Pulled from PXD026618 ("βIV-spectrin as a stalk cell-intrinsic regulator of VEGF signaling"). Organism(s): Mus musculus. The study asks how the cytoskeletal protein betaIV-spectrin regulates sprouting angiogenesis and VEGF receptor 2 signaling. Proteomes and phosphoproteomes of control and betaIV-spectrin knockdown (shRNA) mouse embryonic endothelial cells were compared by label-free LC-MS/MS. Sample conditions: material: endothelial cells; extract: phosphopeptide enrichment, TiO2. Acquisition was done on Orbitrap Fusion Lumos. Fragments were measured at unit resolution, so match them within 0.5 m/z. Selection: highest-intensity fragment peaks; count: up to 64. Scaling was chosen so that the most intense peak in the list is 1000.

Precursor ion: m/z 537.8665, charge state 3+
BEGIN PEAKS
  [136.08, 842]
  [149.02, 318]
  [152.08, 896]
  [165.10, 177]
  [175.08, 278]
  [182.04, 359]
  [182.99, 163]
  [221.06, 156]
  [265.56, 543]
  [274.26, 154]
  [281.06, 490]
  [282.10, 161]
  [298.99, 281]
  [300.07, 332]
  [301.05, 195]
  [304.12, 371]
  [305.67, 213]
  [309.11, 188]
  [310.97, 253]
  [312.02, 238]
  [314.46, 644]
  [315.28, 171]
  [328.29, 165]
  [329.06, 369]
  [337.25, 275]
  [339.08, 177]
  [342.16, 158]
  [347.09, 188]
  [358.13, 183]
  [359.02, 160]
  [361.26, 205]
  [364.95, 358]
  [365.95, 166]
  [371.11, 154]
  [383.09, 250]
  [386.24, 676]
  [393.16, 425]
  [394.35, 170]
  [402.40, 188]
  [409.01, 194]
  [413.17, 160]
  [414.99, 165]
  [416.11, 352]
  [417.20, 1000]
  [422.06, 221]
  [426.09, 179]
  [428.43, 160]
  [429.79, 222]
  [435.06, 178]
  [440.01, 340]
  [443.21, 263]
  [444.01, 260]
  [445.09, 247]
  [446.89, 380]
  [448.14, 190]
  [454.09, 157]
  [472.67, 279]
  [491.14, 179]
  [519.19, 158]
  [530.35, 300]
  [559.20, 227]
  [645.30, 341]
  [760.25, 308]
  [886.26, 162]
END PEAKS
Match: S(+79.97)RS(+79.97)PS(+79.97)PDDILER
Confidence: very high, 99%
Precursor mass error: -0.2 ppm; From protein: Serine/threonine-protein kinase PRP4 homolog (Prp4k, Q61136); Position in protein: 576-587; Organism: Mus musculus; Precursor neutral mass: 1610.578 Da
Fragment assignments: 175.08 y1, 304.12 y2, 417.20 y3, 530.35 y4, 645.30 y5, 760.25 y6, 491.14 b3, 393.16 b3-H3PO4, 329.06 b5-H3PO4^2+, 435.06 b7-H3PO4^2+